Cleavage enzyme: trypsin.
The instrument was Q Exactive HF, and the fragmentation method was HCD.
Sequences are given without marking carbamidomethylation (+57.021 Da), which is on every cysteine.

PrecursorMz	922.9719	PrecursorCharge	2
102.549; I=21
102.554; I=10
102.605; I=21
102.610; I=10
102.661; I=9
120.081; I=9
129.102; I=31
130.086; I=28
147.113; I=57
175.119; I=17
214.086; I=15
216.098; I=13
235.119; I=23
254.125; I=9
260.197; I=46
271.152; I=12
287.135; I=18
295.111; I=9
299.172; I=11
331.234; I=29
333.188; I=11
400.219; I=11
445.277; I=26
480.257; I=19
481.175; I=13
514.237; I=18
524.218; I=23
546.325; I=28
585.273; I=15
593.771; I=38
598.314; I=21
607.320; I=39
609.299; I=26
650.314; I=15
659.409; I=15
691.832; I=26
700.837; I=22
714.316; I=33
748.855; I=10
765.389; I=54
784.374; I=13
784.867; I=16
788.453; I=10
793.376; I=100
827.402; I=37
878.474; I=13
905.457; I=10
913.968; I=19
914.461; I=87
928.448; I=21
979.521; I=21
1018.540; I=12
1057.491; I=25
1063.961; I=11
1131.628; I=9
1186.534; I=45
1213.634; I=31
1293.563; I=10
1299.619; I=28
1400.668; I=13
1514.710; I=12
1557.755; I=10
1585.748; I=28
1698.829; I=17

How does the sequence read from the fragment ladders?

The precursor, m/z 922.9719 with charge state 2+, has neutral mass 1843.929 Da.

Reading the y ions from the C-terminus, with water plus a proton (19.018) as the start:
y1 147.113: +128.095 = K
y2 260.197: +113.084 = L/I
y3 331.234: +71.037 = A
y4 445.277: +114.043 = N
y5 546.325: +101.048 = T
y6 659.409: +113.084 = L/I
y7 788.453: +129.044 = E
y9 1018.540: +230.087 = a mass that would fit E + T
y10 1131.628: +113.088 = L/I
Delta mass, final y ion to intact peptide (MH+): 713.31 = a stretch that the mass alone does not identify

b series, N-terminal residue first, counted from a proton (1.007):
b2 271.152: +270.145 = a mass that would fit N + R
b4 514.237: +243.085 = a mass that would fit D + Q, or E + N, or G + W
b5 585.273: +71.036 = A
b6 714.316: +129.043 = E
b7 827.402: +113.086 = L/I
b8 928.448: +101.046 = T
b9 1057.491: +129.043 = E
b10 1186.534: +129.043 = E
b11 1299.619: +113.085 = L/I
b12 1400.668: +101.049 = T
b13 1514.710: +114.042 = N
b14 1585.748: +71.038 = A
b15 1698.829: +113.081 = L/I
The whole peptide (MH+ - H2O) lies 128.10 above the last b ion, matching K

So far the sequence reads [270.145 Da][243.085 Da]AELTEELTNALK, with masses in place of the unread parts. I and L are not distinguished.

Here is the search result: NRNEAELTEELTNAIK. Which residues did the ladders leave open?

NR weighs 270.144, for the gap of 270.145.
NE weighs 243.086, for the gap of 243.085.
Whole peptide: calculated 1843.928 Da, measured 1843.929.

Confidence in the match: 99%
Annotation:
793.376	b14^2
914.461	prec-17^2
147.113	y1
260.197	y2
1186.534	b10
593.771	b10^2
827.402	b7
714.316	b6
129.102	y1-18
331.234	y3
1299.619	b11
546.325	y5
1585.748	b14
130.086	y1-17
691.832	b12-18^2
445.277	y4
1057.491	b9
700.837	b12^2
928.448	b8
913.968	prec-18^2
287.135	int(TNA)
514.237	b4
1698.829	b15
784.867	b14-17^2
650.314	b11^2
659.409	y6
585.273	b5
216.098	int(TN)
784.374	b14-18^2
1400.668	b12
1018.540	y9
1514.710	b13
271.152	b2
400.219	int(LTNA)
299.172	int(NAI)
1557.755	y14-17
748.855	b13-18^2
788.453	y7
254.125	b2-17
1131.628	y10